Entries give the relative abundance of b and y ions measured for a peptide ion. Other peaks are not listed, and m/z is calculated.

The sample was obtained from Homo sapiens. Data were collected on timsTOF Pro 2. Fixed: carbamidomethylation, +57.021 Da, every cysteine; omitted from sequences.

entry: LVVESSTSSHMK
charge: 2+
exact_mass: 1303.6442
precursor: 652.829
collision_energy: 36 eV
peaks:
  415.212: 41  # y(3)
  441.271: 28  # b(4)
  690.324: 13  # y(6)
  864.388: 61  # y(8)
  993.431: 63  # y(9)
  1092.499: 100  # y(10)

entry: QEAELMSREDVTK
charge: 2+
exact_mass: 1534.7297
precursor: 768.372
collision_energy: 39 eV
peaks:
  258.108: 57  # b(2)
  329.146: 81  # b(3)
  458.188: 100  # b(4)
  1074.488: 67  # b(9)
  1078.556: 36  # y(9)
  1207.599: 47  # y(10)
  1278.636: 38  # y(11)

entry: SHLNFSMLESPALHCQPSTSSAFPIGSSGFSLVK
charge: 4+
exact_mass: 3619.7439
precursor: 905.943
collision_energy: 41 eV
peaks:
  338.182: 13  # b(3)
  546.308: 100  # y(11)++
  573.766: 36  # b(10)++
  599.294: 16  # b(5)
  619.843: 71  # y(12)++
  650.387: 81  # y(6)
  686.326: 19  # b(6)
  714.353: 68  # b(13)++
  737.419: 48  # y(7)
  782.882: 35  # b(14)++
  817.366: 72  # b(7)
  881.473: 56  # y(9)
  926.927: 61  # b(16)++
  930.450: 53  # b(8)
  994.557: 59  # y(10)
  1059.493: 55  # b(9)
  1069.493: 28  # b(19)++
  1091.609: 89  # y(11)
  1146.525: 41  # b(10)
  1192.044: 41  # b(22)++
  1238.678: 29  # y(12)
  1265.578: 69  # b(23)++
  1442.673: 56  # b(27)++

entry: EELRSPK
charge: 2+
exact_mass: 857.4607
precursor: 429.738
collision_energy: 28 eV
peaks:
  244.166: 100  # y(2)
  487.299: 39  # y(4)
  528.278: 77  # b(4)
  600.383: 90  # y(5)
  615.310: 73  # b(5)
  712.362: 37  # b(6)
  729.425: 55  # y(6)

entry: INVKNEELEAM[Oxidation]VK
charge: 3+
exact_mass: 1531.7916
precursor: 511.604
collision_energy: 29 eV
peaks:
  569.341: 34  # b(5)
  593.296: 100  # y(5)
  603.805: 50  # y(10)++
  698.383: 19  # b(6)
  706.380: 43  # y(6)
  710.361: 16  # y(12)++
  827.426: 17  # b(7)
  835.423: 19  # y(7)
  964.466: 15  # y(8)
  1078.509: 40  # y(9)
  1206.604: 19  # y(10)

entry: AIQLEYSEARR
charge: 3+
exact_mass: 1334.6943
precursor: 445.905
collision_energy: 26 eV
peaks:
  309.670: 58  # y(5)++
  391.201: 100  # y(6)++
  402.257: 45  # y(3)
  455.723: 51  # y(7)++
  512.265: 58  # y(8)++
  531.300: 45  # y(4)
  576.294: 38  # y(9)++
  618.332: 31  # y(5)
  632.836: 27  # y(10)++
  1023.522: 19  # y(8)